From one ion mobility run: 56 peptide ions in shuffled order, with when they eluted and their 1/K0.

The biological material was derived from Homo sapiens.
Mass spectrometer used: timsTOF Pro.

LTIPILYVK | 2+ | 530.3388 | 79.2 min | 0.862
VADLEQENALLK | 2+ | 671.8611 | 51.8 min | 0.993
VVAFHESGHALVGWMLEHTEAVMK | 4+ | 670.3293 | 79.4 min | 0.984
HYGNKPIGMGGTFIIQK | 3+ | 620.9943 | 44.9 min | 0.935
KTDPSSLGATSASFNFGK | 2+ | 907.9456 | 50.3 min | 1.111
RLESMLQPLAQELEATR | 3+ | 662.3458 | 78.4 min | 0.860
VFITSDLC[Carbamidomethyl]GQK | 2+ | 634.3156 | 48.6 min | 0.946
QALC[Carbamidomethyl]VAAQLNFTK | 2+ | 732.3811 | 61.6 min | 1.018
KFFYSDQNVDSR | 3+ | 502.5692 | 35.1 min | 0.817
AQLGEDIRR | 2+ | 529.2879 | 22.2 min | 0.888
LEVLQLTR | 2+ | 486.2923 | 54.6 min | 0.847
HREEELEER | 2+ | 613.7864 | 3.8 min | 0.936
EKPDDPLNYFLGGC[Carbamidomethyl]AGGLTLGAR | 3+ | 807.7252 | 89.8 min | 0.924
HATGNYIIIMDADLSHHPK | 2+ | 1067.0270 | 49.6 min | 1.302
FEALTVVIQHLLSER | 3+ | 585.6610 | 102.1 min | 0.837
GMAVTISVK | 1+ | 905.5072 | 43.6 min | 1.189
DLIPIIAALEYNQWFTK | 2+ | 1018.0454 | 111.7 min | 1.163
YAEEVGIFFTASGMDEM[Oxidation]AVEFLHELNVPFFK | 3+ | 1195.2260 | 113.7 min | 1.157
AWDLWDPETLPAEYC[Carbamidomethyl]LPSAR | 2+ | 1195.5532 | 97.1 min | 1.248
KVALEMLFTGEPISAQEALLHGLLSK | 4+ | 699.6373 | 101.1 min | 0.970
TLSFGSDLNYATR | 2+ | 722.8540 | 58.5 min | 1.017
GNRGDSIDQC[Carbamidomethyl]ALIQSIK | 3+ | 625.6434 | 52.5 min | 0.857
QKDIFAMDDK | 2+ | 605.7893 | 35.9 min | 0.922
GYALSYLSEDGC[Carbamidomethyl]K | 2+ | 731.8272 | 52.6 min | 1.002
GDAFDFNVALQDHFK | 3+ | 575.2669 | 71.5 min | 0.855
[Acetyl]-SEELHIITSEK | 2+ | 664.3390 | 44.3 min | 0.937
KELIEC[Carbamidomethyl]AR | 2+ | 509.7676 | 18.9 min | 0.870
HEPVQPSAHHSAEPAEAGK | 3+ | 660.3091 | 15.0 min | 0.970
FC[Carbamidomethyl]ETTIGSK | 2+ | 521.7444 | 27.7 min | 0.854
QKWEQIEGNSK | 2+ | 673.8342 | 23.4 min | 0.955
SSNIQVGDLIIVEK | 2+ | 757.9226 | 70.4 min | 1.055
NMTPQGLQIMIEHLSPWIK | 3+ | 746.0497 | 101.6 min | 0.907
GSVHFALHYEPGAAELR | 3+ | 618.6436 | 50.0 min | 0.900
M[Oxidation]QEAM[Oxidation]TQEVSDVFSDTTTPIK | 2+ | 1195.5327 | 63.8 min | 1.292
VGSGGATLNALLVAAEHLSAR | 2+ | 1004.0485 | 89.7 min | 1.310
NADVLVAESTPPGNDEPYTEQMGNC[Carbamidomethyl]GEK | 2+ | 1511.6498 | 58.4 min | 1.359
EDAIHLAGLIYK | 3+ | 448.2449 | 63.9 min | 0.831
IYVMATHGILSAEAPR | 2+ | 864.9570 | 56.1 min | 1.159
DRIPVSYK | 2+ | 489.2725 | 28.2 min | 0.840
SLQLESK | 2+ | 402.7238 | 20.8 min | 0.780
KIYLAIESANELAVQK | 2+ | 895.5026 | 59.5 min | 1.128
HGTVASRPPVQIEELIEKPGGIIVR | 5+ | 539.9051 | 67.7 min | 0.855
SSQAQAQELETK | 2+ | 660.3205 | 21.2 min | 0.941
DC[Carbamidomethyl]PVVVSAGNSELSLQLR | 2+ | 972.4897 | 71.9 min | 1.163
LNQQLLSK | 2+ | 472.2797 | 30.0 min | 0.841
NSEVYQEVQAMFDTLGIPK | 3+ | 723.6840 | 104.9 min | 0.958
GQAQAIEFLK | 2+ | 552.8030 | 50.5 min | 0.882
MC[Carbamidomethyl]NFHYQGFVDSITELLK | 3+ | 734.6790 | 95.8 min | 0.906
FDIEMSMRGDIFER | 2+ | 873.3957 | 96.7 min | 1.094
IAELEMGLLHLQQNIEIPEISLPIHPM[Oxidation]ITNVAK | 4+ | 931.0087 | 102.9 min | 1.099
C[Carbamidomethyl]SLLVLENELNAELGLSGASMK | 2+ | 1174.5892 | 102.0 min | 1.296
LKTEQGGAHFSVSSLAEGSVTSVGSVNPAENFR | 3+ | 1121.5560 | 68.6 min | 1.104
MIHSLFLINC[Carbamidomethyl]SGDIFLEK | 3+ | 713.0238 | 87.4 min | 0.925
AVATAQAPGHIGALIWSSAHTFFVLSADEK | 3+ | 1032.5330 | 99.1 min | 1.239
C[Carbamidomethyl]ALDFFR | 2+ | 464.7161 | 61.5 min | 0.826
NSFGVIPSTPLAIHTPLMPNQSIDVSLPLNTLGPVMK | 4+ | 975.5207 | 104.9 min | 1.111